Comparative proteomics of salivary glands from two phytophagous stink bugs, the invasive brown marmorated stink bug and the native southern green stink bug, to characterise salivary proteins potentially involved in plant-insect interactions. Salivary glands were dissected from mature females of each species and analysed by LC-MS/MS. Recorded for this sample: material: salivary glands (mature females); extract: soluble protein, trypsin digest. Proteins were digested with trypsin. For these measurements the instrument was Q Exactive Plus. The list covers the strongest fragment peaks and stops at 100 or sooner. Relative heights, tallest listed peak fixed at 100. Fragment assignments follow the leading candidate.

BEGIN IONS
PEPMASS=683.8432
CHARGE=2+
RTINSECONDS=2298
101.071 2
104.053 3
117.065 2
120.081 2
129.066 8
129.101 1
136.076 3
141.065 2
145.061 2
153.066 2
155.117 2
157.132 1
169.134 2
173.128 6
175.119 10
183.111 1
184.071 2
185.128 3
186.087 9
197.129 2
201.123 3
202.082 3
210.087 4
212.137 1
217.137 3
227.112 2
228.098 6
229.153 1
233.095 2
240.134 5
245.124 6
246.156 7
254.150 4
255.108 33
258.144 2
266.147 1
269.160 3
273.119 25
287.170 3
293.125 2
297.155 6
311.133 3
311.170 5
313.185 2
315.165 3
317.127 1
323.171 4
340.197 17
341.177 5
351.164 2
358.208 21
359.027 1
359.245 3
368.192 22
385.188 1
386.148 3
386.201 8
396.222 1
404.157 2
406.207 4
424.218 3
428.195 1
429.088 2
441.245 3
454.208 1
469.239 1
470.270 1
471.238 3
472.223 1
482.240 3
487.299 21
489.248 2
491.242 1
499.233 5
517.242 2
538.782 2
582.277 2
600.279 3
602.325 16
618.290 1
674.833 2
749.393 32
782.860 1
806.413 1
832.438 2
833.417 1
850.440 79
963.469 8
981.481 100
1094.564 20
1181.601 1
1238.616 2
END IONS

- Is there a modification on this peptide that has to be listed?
  The answer is no.

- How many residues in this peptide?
  The peptide has 13 residues.

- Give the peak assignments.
  101.071,a2
104.053,immonium M
117.065,int(GS-CO)
120.081,immonium F
129.066,b2
145.061,int(GS)
157.132,int(LA-CO)
173.128,int(SI-CO)
175.119,y1
183.111,int(SI-H2O)
184.071,int(GGS-H2O)
185.128,int(LA)
186.087,b3
201.123,int(SI)
202.082,int(GGS)
233.095,int(MT)
240.134,int(GSI-H2O)
245.124,a4
246.156,y2
255.108,b4-H2O
258.144,int(GSI)
273.119,b4
313.185,int(QLA)
315.165,int(GGSI)
358.208,a5
368.192,b5-H2O
386.201,b5
470.270,y4-NH3
482.240,y8-H2O++
487.299,y4
489.248,a6
491.242,y8++
499.233,b6-H2O
517.242,b6
538.782,y9-H2O++
600.279,b7-H2O
602.325,y5
618.290,b7
674.833,prec-H2O++
749.393,y6
832.438,y7-H2O
833.417,y7-NH3
850.440,y7
963.469,y8-H2O
981.481,y8
1094.564,y9
1181.601,y10
1238.616,y11

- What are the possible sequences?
  AGGSIMTFDQLAR
Confidence: confident

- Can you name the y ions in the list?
  y1, y2, y4, y5, y6, y7, y8, y9, y10 and y11.

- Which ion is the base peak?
  That peak, m/z 981.481, is y8: the last 8 residues (MTFDQLAR), charge 1+.